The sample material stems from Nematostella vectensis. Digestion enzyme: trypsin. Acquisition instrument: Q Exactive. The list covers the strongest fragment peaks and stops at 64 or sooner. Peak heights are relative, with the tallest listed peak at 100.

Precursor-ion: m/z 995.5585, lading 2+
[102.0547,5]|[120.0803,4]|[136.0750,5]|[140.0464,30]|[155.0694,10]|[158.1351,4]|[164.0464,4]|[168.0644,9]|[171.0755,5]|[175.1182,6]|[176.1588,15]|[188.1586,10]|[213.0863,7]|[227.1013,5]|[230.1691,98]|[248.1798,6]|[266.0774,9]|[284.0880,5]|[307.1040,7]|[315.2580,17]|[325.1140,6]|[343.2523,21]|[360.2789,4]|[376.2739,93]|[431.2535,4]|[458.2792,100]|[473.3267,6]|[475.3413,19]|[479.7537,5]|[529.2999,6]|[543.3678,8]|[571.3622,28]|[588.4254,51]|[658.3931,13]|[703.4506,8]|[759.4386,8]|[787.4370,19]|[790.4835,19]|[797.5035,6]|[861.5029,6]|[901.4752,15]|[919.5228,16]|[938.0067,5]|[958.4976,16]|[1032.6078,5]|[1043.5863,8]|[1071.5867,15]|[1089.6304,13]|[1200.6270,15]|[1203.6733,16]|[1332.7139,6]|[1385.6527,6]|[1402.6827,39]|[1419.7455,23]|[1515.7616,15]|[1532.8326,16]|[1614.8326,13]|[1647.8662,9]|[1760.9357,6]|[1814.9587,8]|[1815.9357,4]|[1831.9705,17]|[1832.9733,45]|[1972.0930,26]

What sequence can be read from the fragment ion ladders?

Precursor at m/z 995.5585 and 2+, hence neutral mass 1989.102 Da.

y series (read from the C-terminus; start 19.018, water plus a proton):
y1 376.2739: +357.2561 = K(+229.16)
y2 475.3413: +99.0674 = V
y3 588.4254: +113.0841 = L/I
y4 703.4506: +115.0252 = D
y5 790.4835: +87.0329 = S
y6 919.5228: +129.0393 = E
y7 1032.6078: +113.0850 = L/I
y8 1089.6304: +57.0226 = G
y9 1203.6733: +114.0429 = N
y10 1332.7139: +129.0406 = E
y11 1419.7455: +87.0316 = S
y12 1532.8326: +113.0871 = L/I
y13 1647.8662: +115.0336 = D
MH+ - last y ion: 342.24 = L/I with the terminal +229.16

The b series is read from the N-terminus and starts from a proton (1.007):
b1 343.2523: +342.2450 = L/I with the terminal +229.16
b2 458.2792: +115.0269 = D
b3 571.3622: +113.0830 = L/I
b4 658.3931: +87.0309 = S
b5 787.4370: +129.0439 = E
b6 901.4752: +114.0382 = N
b7 958.4976: +57.0224 = G
b8 1071.5867: +113.0891 = L/I
b9 1200.6270: +129.0403 = E
b11 1402.6827: +202.0557 = a mass that would fit D + S
b12 1515.7616: +113.0789 = L/I
b13 1614.8326: +99.0710 = V
What is left from the last b ion to MH+ less water: 357.27 = K(+229.16)

The assignment is (+229.16)-LDISENGLESDLVK(+229.16), and calculation gives its mass as 1989.104 Da. The masses do not tell L from I, so that choice is not read from the ladders.

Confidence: high
Labelled peaks: 458.2792 b_2, 230.1691 whole tag, 376.2739 y_1, 588.4254 y_3, 1402.6827 b_11, 571.3622 b_3, 1419.7455 y_11, 343.2523 b_1, 790.4835 y_5, 475.3413 y_2, 787.4370 b_5, 315.2580 a_1, 919.5228 y_6, 958.4976 b_7, 1532.8326 y_12, 1203.6733 y_9, 1200.6270 b_9, 1515.7616 b_12, 901.4752 b_6, 1071.5867 b_8, 1614.8326 b_13, 658.3931 b_4, 1089.6304 y_8, 1647.8662 y_13, 543.3678 a_3, 703.4506 y_4, 1043.5863 a_8, 759.4386 a_5, 1385.6527 b_11-NH3, 1332.7139 y_10, 102.0547 E immonium, 1032.6078 y_7